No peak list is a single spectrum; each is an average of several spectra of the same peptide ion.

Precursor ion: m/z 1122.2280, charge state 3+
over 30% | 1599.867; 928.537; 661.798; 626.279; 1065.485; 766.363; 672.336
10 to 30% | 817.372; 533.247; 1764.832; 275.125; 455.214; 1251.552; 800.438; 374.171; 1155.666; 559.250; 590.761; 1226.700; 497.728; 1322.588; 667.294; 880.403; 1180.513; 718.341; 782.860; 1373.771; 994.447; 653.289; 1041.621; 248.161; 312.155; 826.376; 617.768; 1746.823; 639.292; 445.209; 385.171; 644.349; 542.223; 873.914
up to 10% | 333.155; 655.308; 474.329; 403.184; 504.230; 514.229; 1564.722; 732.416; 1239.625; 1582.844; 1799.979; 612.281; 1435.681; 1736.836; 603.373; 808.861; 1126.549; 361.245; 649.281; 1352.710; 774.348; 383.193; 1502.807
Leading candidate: HHQTYVNNAN(deam)AALESLPEFAN(deam)LPVEELITK
Estimated probability: 99%
Matched intensity: 69%
Protein match: Superoxide dismutase [Mn] (sodA, P00448)
Location: 31-60
Order taken from the database: P17-N21, P23-V24, T29-K30
Peak identities:
248.161,y2
275.125,b2
361.245,y3
374.171,int. PEF
385.171,b3-H2O
403.184,b3
445.209,int. PEFA
455.214,int. PVEE
474.329,y4
497.728,b8++
504.230,b4
533.247,b9++
590.761,b10++
603.373,y5
617.768,b11-NH3++
626.279,b11++
639.292,a5
649.281,b5-H2O
653.289,b12-NH3++
661.798,b12++
667.294,b5
718.341,b13++
732.416,y6
766.363,b6
774.348,b14-NH3++
782.860,b14++
817.372,b15-H2O++
826.376,b15++
873.914,b16-H2O++
880.403,b7
928.537,y8
994.447,b8
1041.621,y9
1065.485,b9
1180.513,b10
1251.552,b11
1322.588,b12
1435.681,b13
1564.722,b14
1582.844,y14-H2O
1736.836,a16
1746.823,b16-H2O
1764.832,b16

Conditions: The sample was obtained from Escherichia coli. Fragmentation type: HCD.